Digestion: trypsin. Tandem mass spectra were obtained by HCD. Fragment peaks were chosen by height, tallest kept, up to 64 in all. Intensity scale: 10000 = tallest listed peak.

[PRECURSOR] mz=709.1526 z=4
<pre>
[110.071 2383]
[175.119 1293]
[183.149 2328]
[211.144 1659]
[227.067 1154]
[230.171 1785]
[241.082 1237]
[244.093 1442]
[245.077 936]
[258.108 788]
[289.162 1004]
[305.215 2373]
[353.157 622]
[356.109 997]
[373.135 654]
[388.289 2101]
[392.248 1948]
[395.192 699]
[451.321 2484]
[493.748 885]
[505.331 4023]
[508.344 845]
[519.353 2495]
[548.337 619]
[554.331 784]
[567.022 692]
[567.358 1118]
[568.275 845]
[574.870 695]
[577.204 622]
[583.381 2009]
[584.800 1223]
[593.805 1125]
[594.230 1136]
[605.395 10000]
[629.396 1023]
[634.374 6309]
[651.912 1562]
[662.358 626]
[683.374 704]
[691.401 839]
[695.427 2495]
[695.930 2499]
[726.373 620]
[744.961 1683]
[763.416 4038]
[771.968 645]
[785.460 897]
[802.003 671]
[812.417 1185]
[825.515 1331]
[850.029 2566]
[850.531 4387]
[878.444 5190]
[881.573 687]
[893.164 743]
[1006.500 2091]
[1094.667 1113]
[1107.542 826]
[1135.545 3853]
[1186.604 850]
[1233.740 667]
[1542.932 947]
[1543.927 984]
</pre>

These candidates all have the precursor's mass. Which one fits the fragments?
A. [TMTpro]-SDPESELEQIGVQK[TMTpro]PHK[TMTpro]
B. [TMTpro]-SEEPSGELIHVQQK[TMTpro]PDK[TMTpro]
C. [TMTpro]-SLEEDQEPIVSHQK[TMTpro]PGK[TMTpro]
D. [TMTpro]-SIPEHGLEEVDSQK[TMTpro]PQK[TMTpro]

The peptide is [TMTpro]-SLEEDQEPIVSHQK[TMTpro]PGK[TMTpro] (C).

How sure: firm, 99%
Identified fragments:
605.40: y3+
634.37: b3+
878.44: b5+
850.53: y10++ M+1
763.42: b4+
505.33: b2+
1135.55: b7+
850.03: y10++
695.93: y7++ M+1
519.35: y4++
695.43: y7++
451.32: y1+
110.07: H immonium
305.22: cleaved tag
183.15: int. PI-CO
1006.50: b6+
583.38: y5++
392.25: b1+
744.96: y8++
211.14: int. PI
651.91: y6++
244.09: int. DQ
227.07: int. ED-H2O
567.36: y10+++ M+1
245.08: int. ED
785.46: int. SHQK[TMTpro]
508.34: y2+
258.11: int. QE
574.87: y5-NH3++
567.02: y10+++
373.14: int. EDQ
662.36: int. PIVSHQ
353.16: int. SHQ